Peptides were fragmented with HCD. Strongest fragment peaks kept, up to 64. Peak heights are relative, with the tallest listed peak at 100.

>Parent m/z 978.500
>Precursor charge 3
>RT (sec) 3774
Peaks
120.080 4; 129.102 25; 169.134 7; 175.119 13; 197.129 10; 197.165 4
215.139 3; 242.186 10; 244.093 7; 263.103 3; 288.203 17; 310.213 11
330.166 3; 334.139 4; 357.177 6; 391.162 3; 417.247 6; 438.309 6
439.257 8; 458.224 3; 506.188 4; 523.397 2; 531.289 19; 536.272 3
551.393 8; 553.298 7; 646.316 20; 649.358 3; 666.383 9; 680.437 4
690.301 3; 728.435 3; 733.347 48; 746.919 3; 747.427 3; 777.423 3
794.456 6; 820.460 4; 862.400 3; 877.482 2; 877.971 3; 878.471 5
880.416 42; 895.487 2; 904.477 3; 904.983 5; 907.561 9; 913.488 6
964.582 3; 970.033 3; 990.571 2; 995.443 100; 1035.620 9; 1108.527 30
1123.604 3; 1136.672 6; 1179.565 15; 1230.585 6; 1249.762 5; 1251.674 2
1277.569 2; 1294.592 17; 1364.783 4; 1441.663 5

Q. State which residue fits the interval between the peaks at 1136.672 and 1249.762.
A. The distance between the peaks is 113.090, which fits the residue mass of leucine or isoleucine (L/I), 113.084.

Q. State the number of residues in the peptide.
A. A total of 26 residues.

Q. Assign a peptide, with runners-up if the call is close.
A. KIPVIENLGATLDQFDAIDFSDNEIR
Certainty: confident

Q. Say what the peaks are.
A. 175.119 y1, 288.203 y2, 417.247 y3, 531.289 y4, 646.316 y5, 733.347 y6, 880.416 y7, 995.443 y8, 1108.527 y9, 1179.565 y10, 1294.592 y11, 1441.663 y12, 242.186 b2, 438.309 b4, 551.393 b5, 680.437 b6, 907.561 b8, 964.582 b9, 1035.620 b10, 1136.672 b11, 1249.762 b12, 1364.783 b13, 746.919 b14(2+), 820.460 b15(2+), 877.971 b16(2+), 913.488 b17(2+), 970.033 b18(2+), 862.400 y7-18, 1277.569 y11-17, 904.477 b17-18(2+), 904.983 b17-17(2+), 523.397 a5, 169.134 int. PV-28, 197.129 int. PV, 215.139 int. TL, 244.093 int. EN, 263.103 int. FD, 310.213 int. IPV, 330.166 int. TLD, 334.139 int. FDA, 357.177 int. IEN, 391.162 int. DQF, 439.257 int. PVIE, 458.224 int. TLDQ, 506.188 int. DQFD, 553.298 int. PVIEN, 666.383 int. PVIENL, 120.080 imm(F), 747.427 b14(2+) iso1, 878.471 b16(2+) iso1